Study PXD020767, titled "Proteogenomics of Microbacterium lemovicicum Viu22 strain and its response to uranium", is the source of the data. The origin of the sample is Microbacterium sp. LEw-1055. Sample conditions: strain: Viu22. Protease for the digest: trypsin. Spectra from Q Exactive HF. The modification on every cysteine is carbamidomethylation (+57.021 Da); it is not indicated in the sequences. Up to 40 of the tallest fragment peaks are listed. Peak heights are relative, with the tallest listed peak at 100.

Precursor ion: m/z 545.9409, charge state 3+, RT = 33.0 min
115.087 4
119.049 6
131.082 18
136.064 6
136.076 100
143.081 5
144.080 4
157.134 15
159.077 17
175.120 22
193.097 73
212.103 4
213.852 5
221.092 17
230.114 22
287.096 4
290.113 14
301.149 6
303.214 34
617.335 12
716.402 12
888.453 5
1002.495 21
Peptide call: GYSAAAINGDVAQDKR
Reliability: strong
Modifications: none | Precursor error: -0.2 ppm | Backbone bonds with an ion: 7 of 15 | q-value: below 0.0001 | Neutral mass: 1634.801 Da | Order taken from the database: G1-Y2, S3-I7, G9-D10, A12-D14
Fragment ions: 175.120: y1, 303.214: y2, 617.335: y5, 716.402: y6, 888.453: y8, 1002.495: y9, 221.092: b2, 290.113: b3-H2O, 193.097: a2, 115.087: int. AA-CO, 131.082: int. SA-CO, 143.081: int. AA, 159.077: int. SA, 212.103: int. SAA-H2O, 230.114: int. SAA, 287.096: int. NGD, 301.149: int. SAAA, 136.076: immonium Y